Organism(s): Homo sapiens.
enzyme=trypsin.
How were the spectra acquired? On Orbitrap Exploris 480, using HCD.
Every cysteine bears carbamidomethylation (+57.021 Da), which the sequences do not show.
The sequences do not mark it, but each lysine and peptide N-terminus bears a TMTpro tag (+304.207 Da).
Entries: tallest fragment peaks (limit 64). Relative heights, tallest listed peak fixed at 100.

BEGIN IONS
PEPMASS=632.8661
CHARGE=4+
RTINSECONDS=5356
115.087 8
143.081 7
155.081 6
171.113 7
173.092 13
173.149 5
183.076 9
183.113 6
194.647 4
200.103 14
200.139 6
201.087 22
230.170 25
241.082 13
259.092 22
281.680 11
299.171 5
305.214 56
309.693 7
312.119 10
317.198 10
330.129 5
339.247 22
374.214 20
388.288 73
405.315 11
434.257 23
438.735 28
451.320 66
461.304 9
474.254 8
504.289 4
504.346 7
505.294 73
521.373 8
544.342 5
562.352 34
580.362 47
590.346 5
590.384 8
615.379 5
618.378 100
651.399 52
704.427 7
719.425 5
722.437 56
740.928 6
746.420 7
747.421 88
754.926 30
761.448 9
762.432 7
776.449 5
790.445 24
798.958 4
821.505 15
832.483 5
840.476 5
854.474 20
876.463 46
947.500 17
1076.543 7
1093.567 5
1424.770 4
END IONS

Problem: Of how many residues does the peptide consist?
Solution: 15 residues.

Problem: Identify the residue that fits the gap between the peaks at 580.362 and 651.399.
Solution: The gap amounts to 71.037; the matching residue is alanine (A) at residue mass 71.037.

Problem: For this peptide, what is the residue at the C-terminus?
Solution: Lysine, symbol K.

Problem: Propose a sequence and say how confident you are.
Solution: EALEEAEKAQVAAEK (near certain)

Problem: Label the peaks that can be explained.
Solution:
internal AA-CO: 115.087
internal AA: 143.081
internal VA: 171.113
internal EA-CO: 173.092
internal EA-H2O: 183.076
internal AQ: 200.103
internal EA: 201.087
internal EE-H2O: 241.082
internal EE: 259.092
y_2-H2O++: 281.680
internal AQV: 299.171
intact tag: 305.214
internal EEA-H2O: 312.119
y_3-H2O++: 317.198
internal EEA: 330.129
b_1: 434.257
y_1: 451.320
internal KA: 504.346
b_2: 505.294
y_2-H2O: 562.352
y_2: 580.362
a_3: 590.384
b_3: 618.378
y_3: 651.399
y_4-H2O: 704.427
a_4: 719.425
y_4: 722.437
b_8-NH3++: 746.420
b_4: 747.421
b_8++: 754.926
internal EKAQ: 761.448
internal EAEK: 762.432
b_9++: 790.445
y_5: 821.505
b_10++: 854.474
b_5: 876.463
b_6: 947.500
b_7: 1076.543

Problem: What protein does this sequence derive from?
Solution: Laminin subunit beta-1 (LAMB1, P07942), residues 1597 to 1611.